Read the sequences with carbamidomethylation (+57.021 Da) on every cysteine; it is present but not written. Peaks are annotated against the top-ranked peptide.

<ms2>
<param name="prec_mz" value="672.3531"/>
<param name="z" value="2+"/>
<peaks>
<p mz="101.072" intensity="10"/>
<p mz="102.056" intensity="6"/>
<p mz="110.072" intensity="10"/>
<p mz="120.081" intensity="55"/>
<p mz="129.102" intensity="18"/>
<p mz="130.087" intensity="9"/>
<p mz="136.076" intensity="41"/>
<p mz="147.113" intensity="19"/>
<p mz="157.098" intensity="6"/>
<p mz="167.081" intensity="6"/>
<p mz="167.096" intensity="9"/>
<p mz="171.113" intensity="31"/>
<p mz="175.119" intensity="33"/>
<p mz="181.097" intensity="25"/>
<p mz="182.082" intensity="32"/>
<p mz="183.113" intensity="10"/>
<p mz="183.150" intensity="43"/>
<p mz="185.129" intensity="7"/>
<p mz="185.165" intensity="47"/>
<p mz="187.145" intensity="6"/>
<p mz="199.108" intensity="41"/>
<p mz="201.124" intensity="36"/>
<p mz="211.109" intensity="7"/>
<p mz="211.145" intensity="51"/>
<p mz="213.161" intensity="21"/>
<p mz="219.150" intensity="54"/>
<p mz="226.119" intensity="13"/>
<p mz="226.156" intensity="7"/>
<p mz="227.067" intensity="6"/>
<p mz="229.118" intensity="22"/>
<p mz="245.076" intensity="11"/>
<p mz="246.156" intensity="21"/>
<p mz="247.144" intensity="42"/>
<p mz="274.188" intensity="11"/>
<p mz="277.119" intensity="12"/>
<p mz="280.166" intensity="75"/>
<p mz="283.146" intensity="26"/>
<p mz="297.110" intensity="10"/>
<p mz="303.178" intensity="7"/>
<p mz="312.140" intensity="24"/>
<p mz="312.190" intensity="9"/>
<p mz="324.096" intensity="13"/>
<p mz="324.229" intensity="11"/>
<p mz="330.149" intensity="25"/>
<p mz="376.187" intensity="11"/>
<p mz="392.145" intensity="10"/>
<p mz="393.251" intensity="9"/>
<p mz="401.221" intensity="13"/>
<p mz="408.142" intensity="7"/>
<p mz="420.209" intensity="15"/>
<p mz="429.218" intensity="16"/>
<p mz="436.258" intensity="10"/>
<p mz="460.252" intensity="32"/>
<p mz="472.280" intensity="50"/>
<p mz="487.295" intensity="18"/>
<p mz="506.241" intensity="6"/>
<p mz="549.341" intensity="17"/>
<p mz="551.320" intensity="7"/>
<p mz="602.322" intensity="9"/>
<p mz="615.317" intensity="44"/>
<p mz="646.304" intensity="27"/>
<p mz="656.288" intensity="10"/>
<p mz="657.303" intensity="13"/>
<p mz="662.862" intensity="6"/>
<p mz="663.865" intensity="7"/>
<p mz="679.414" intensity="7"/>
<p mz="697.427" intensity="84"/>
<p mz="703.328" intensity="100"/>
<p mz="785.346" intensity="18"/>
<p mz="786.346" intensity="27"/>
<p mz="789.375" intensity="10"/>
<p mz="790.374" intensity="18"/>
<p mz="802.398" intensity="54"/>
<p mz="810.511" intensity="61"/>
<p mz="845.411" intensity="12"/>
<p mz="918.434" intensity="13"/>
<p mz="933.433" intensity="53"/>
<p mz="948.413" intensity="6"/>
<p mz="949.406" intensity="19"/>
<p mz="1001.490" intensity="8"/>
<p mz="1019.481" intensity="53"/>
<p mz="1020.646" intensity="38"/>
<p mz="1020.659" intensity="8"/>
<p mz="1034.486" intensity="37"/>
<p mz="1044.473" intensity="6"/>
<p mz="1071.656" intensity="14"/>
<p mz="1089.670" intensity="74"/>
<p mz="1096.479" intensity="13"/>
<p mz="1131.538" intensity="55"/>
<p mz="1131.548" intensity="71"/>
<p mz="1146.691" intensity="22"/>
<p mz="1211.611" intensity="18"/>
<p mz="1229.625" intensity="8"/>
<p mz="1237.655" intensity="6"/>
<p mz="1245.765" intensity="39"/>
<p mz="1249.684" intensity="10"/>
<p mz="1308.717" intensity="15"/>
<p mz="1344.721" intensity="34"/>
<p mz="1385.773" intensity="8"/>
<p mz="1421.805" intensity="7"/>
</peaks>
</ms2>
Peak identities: 147.113 [y1 +K], 420.209 [y4 +SGE], 646.304 [y6 +PE], 703.328 [y7 +G], 802.398 [y8 +V], 933.433 [y9 +M], 1034.486 [y10 +T], 1131.538 [y11 +P], 213.161 [b2 +VL], 129.102 [y1-H2O], 130.087 [y1-NH3], 393.251 [b4-H2O], 185.165 [a2], 102.056 [immonium E]
Assignment: VLPTMVGPESGEK
Assignment confidence: almost certain, 99%
Could also be: none found
PTMs: none
Chemical formula: C58H98N14O20S
Calculated mass: 1342.6803 Da
Error: +8.5 ppm
Bonds covered: 8 of 12
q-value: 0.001
Source protein: Nitrate reductase [NADPH] (SMACR_01692, A0A8S9A6W3)
Position in protein: 370-382
Measured neutral mass: 1342.692 Da
Order not fixed by the main ion series: V1-L2, P8-E9, S10-E12

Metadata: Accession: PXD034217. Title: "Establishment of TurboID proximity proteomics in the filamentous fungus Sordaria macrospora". Sample source (organism): Sordaria macrospora. The study establishes TurboID-based proximity labeling (BioID) in the filamentous fungus Sordaria macrospora, using the STRIPAK complex interactor SCI1 as bait. Four biological replicates of a deletion strain complemented with SCI1-TurboID and four of a control strain expressing free TurboID were biotin-boosted, and biotinylated proteins were affinity-enriched and quantified label-free. Conditions of this sample: material: mycelium; medium: Sordaria Westergaard's medium with 50 nM biotin and 40 mg/L arginine; time: 4 days growth; treatment: biotin boost 10 µM, 30 min; extract: biotin affinity purification (Strep-Tactin). The enzyme used for digestion was trypsin. Measured on Q Exactive HF. Peaks come from MaxQuant's processed lists, in which most multiply charged fragments are given as 1+.